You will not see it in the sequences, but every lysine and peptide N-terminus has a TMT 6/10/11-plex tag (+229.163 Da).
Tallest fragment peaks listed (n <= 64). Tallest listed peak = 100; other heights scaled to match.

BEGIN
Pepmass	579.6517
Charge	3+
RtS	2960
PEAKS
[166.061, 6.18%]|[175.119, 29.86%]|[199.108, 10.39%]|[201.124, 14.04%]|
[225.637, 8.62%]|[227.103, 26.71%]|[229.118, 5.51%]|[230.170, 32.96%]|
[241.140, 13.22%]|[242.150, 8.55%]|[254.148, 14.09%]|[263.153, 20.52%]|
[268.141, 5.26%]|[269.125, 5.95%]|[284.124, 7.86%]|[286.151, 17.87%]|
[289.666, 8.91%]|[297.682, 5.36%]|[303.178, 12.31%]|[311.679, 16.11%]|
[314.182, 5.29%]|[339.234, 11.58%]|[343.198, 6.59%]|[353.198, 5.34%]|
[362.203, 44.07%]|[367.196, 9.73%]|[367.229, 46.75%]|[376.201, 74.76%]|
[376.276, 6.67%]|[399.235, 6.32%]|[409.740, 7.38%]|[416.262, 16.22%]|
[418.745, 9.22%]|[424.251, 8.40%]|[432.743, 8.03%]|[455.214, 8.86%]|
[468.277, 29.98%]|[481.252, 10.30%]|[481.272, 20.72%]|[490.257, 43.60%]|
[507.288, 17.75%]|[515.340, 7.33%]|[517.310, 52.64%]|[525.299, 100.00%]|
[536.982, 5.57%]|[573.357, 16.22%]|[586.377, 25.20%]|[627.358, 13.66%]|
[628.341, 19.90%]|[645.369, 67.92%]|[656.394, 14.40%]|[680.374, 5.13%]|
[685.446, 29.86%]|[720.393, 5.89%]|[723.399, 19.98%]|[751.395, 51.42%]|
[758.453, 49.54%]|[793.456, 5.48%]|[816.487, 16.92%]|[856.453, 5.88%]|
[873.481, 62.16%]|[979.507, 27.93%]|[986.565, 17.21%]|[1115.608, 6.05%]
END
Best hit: HTGPEIDIQTLQR
ID confidence: 0.90
Lower-ranked matches: none close
Matched intensity: 78%; Cleavages seen: 12 of 12; Protein match: Transient receptor potential cation channel protein painless (pain, Q9W0Y6); Organism: Drosophila melanogaster; Observed mass: 1735.933 Da
Identified fragments:
y1	175.119
internal PE-CO	199.108
internal ID-CO	201.124
b2-H2O(2+)	225.637
internal PE	227.103
internal ID	229.118
whole tag	230.170
internal IQ	242.150
b3-H2O(2+)	254.148
b3(2+)	263.153
internal GPE	284.124
y2-NH3	286.151
y2	303.178
b4(2+)	311.679
y5-H2O(2+)	314.182
a1	339.234
internal IQT	343.198
b5-H2O(2+)	367.196
b1	367.229
b5(2+)	376.201
y3-NH3	399.235
y3	416.262
b6(2+)	432.743
internal PEID	455.214
b2	468.277
b7-H2O(2+)	481.252
b7(2+)	490.257
b3-H2O	507.288
y4	517.310
b3	525.299
y5-H2O	627.358
y5-NH3	628.341
y5	645.369
a5	723.399
b5	751.395
y6	758.453
y7-NH3	856.453
y7	873.481
b7	979.507
y8	986.565
y9	1115.608
Probably co-isolated: ITAAVMHM(+15.99)GGM(+15.99)K, 3+, precursor 579.65. Ions: y1 376.276, b3 515.340, b4 586.377, b5 685.446, b6 816.487

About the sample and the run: The sample originates from Drosophila melanogaster. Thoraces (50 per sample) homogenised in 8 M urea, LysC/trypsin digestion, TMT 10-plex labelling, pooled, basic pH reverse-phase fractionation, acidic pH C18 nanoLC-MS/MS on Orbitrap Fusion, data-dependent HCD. Experimental condition: run type: fraction series; strain: w1118; material: thorax (skeletal muscle), male; mixed conditions: age 1 week and 8 weeks; fraction: 9. Digestion was done with trypsin. Instrument: Orbitrap Fusion, HCD.